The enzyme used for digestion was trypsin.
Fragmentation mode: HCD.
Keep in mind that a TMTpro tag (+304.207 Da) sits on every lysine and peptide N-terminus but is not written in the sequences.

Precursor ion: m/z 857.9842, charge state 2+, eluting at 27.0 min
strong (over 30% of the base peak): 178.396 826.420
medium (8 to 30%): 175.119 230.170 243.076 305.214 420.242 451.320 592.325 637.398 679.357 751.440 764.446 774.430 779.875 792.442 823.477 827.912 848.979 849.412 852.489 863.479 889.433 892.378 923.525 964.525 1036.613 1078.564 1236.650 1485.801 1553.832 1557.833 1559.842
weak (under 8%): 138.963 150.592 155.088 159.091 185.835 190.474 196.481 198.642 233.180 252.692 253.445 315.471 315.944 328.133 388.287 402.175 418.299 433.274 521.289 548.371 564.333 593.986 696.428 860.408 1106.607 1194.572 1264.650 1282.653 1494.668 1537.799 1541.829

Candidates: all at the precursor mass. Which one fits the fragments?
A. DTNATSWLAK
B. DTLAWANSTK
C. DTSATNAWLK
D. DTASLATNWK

Answer: D, DTASLATNWK.

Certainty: 99%
Peak labels:
- 159.091: W immonium
- 305.214: cleaved tag
- 402.175: internal TNW
- 420.242: b1
- 451.320: y1
- 521.289: b2
- 564.333: a3
- 592.325: b3
- 637.398: y2
- 679.357: b4
- 751.440: y3
- 764.446: a5
- 774.430: b5-H2O
- 792.442: b5
- 848.979: p-H2O 2+
- 852.489: y4
- 863.479: b6
- 923.525: y5
- 964.525: b7
- 1036.613: y6
- 1078.564: b8
- 1106.607: y7-NH3
- 1236.650: a9
- 1264.650: b9